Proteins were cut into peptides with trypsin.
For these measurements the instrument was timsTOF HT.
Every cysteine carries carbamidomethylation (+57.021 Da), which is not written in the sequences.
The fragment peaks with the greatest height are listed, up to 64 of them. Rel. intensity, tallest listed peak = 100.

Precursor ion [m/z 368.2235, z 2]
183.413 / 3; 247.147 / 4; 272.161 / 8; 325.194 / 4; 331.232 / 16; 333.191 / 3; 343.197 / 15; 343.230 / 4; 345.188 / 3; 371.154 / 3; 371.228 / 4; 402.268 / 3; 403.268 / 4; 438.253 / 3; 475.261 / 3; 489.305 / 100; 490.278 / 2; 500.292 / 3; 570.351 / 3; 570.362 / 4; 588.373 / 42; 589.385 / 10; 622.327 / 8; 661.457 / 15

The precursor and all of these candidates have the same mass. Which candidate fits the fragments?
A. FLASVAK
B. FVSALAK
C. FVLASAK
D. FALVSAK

(B)
Series b and y, matched ions: 1 for A, 5 for B, 3 for C and 1 for D.

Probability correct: 98%
Peaks accounted for:
m/z 247.147: b2
m/z 272.161: int(SAL)
m/z 331.232: y3
m/z 343.197: int(SALA)
m/z 371.228: int(VSAL)
m/z 402.268: y4
m/z 489.305: y5
m/z 500.292: b5-H2O
m/z 570.362: y6-H2O
m/z 588.373: y6